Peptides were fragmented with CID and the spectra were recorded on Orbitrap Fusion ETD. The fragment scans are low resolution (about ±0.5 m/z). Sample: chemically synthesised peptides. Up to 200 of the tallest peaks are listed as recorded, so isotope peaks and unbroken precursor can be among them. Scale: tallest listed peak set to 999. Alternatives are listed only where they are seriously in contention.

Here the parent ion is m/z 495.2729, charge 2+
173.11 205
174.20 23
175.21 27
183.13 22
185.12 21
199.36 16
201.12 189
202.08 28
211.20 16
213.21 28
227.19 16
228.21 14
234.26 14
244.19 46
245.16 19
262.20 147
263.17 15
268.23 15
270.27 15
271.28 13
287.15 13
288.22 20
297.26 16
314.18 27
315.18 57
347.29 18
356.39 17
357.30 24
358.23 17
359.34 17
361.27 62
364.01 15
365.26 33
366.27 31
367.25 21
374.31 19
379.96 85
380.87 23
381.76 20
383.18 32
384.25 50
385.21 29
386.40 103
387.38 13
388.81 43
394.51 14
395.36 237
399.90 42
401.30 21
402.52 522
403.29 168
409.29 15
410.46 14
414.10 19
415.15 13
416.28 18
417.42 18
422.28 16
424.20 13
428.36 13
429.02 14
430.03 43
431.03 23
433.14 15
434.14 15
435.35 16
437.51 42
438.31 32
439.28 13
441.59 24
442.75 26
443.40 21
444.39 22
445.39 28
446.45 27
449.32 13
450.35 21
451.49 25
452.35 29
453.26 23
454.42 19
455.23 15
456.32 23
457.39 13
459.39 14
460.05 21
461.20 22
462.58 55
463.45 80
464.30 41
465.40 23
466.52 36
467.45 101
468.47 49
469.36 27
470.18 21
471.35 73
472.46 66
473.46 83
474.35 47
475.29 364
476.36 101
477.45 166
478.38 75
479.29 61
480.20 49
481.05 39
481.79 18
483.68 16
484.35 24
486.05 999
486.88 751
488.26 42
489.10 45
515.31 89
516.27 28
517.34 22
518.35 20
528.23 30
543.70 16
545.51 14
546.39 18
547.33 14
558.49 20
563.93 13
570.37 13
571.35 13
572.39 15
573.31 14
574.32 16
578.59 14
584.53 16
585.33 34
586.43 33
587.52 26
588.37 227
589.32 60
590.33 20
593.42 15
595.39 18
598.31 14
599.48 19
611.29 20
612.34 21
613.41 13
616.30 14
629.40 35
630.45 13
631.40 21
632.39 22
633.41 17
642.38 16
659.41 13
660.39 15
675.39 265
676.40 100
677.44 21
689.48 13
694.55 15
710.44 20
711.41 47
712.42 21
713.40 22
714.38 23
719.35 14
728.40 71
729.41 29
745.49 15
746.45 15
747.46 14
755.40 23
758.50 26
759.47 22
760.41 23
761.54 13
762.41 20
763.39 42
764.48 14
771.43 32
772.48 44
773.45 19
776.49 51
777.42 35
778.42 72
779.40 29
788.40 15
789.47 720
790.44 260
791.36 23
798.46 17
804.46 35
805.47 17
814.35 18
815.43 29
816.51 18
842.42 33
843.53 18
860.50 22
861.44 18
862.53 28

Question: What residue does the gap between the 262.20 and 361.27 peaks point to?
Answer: Difference 99.07, in line with valine (V) (residue mass 99.07).

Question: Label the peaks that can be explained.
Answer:
- y(1) +R, 175.21
- y(2) +S, 262.20
- y(3) +V, 361.27
- y(4) +N, 475.29
- y(5) +L, 588.37
- y(6) +S, 675.39
- y(7) +N, 789.47
- y(7)^2+, 395.36
- b(2) +SL, 201.12
- b(3) +N, 315.18
- b(5) +SL, 515.31
- b(6) +N, 629.40
- b(7) +V, 728.40
- b(8) +S, 815.43
- y(2)-18, 244.19
- y(7)-18, 771.43
- y(7)-18^2+, 386.40
- b(2)-18, 183.13
- b(4)-18, 384.25
- b(6)-18, 611.29
- b(6)-17, 612.34
- b(7)-17, 711.41
- a(2), 173.11
- p-18^2+, 486.05
- y(4) 13C, 476.36
- b(5) 13C, 516.27
- y(5) 13C, 589.32
- b(6) 13C, 630.45
- y(6) 13C, 676.40
- b(7)-17 13C, 712.42
- b(7) 13C, 729.41
- y(7) 13C, 790.44
- b(8) 13C, 816.51

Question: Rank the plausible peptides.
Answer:
* SLNSLNVSR: 0.99

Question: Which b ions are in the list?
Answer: b2, b3, b5, b6, b7 and b8.